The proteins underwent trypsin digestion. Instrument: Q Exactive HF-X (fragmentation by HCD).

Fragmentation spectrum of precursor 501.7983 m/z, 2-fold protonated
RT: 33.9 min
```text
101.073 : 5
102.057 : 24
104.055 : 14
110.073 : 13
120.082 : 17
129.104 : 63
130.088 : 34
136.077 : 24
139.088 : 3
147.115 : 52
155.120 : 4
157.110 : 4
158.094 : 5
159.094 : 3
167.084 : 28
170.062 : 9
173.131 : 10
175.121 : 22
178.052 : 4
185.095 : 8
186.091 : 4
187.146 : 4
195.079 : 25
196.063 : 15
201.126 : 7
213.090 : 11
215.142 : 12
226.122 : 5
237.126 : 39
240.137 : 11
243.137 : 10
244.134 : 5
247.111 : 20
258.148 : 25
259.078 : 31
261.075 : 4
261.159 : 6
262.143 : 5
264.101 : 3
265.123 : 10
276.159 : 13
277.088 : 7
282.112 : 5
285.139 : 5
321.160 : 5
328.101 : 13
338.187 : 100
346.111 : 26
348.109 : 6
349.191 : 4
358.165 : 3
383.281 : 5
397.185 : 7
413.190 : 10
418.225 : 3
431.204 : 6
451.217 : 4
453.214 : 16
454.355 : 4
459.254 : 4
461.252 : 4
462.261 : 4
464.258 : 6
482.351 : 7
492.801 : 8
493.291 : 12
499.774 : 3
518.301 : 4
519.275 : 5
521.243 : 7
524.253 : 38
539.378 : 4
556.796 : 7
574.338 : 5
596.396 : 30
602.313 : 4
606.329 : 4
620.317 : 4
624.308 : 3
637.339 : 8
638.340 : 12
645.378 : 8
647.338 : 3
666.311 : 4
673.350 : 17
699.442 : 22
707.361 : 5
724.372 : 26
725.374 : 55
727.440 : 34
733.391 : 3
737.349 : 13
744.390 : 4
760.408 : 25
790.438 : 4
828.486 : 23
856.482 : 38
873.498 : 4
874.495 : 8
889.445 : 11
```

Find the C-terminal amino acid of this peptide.
Lysine (K).

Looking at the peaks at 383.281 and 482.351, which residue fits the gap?
Between the peaks lies a gap of 99.070, matching valine (V), for which the residue mass is 99.068.

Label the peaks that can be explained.
y1-H2O (129.104), y1 (147.115), b8 (856.482), y1-NH3 (130.088), b7 (727.440), b6 (596.396), y2-H2O (258.148), Imm-E (102.057), a8 (828.486), a7 (699.442), Imm-M (104.055), y2 (276.159), y5 (521.243), b4 (482.351), b3 (383.281), b5 (539.378), a4 (454.355), y6 (620.317)

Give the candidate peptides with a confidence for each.
RLIVGGMEK
Match probability: 99%
Competing matches: none
Likely also present: IEDALNATR, charge 2, m/z 501.77; its peaks: y1 (175.121), b2 (243.137), b3 (358.165), y4 (461.252), y5 (574.338), y6 (645.378), y7 (760.408), y8 (889.445)